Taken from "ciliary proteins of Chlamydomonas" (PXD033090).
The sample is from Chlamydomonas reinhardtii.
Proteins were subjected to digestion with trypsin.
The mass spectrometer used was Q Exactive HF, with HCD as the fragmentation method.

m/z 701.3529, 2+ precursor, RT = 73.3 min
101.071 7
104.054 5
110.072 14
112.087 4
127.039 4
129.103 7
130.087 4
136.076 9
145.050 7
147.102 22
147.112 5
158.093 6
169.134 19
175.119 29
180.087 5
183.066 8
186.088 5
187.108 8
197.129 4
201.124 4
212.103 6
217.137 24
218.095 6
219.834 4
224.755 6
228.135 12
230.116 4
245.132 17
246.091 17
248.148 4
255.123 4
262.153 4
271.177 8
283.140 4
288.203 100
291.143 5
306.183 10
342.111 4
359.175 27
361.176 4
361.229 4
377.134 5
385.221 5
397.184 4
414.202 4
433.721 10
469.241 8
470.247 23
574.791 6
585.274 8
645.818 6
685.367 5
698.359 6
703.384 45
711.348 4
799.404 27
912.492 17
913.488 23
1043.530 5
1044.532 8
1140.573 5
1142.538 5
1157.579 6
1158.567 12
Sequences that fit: {"IMNMITIDAHSR": "confident"}
Modified residues: none
Chemical formula: C58H100N18O18S2
Theoretical neutral mass: 1400.6904 Da
Backbone bonds with an ion: 9 of 11
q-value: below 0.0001
Observed mass: 1400.691 Da
Order taken from the database: I1-M2, A9-H10
Fragment annotation:
imm M 104.054
imm H 110.072
imm R-NH3 112.087
y1-NH3 158.093
y1 175.119
a2 217.137
b2 245.132
y2 262.153
b3 359.175
MNM internal 377.134
y4 470.247
y5 585.274
y6 698.359
y7 799.404
y8 912.492
y9 1043.530
y10 1157.579